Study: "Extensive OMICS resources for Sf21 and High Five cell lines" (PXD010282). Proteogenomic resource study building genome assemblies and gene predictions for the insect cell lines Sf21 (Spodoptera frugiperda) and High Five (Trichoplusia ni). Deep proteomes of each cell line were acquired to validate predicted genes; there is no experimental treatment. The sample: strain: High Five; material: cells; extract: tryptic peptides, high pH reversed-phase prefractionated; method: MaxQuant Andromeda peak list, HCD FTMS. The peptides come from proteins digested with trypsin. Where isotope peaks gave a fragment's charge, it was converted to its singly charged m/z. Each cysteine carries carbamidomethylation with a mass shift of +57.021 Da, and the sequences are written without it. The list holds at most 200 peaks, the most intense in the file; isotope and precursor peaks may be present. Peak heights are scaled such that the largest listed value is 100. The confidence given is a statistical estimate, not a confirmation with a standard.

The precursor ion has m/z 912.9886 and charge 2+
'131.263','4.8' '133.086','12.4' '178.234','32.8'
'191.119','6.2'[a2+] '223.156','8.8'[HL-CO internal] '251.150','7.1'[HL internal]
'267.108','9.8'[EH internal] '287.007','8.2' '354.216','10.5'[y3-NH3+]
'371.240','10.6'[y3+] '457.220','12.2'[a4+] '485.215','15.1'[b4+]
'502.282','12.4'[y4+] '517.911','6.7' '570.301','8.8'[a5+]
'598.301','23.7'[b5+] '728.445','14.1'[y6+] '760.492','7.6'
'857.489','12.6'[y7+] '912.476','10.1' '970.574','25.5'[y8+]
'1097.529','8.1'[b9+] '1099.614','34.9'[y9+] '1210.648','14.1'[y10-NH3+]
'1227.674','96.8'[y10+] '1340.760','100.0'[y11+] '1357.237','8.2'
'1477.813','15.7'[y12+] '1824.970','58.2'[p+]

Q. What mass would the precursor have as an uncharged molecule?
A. It comes to 1823.963 Da, via (m/z − 1.00728) × 2.

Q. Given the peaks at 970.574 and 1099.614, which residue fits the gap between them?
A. The residue mass of glutamate (E) is 129.043, which matches the gap of 129.040.

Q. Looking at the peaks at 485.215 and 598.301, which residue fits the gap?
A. The spacing of 113.086 matches leucine or isoleucine (L/I), whose residue mass is 113.084.

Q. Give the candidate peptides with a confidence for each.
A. AFEHLQELEIIMPVR (high)

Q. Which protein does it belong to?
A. Origin recognition complex subunit 4 (LOC113504114, A0A7E5WMR3, Trichoplusia ni), residues 420 to 434.

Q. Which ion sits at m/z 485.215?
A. m/z 485.215 is identified as b4+, representing the first 4 residues (AFEH), charge 1+.

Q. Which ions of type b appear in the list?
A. b4, b5 and b9.

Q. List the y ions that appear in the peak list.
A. y3, y4, y6, y7, y8, y9, y10, y11 and y12.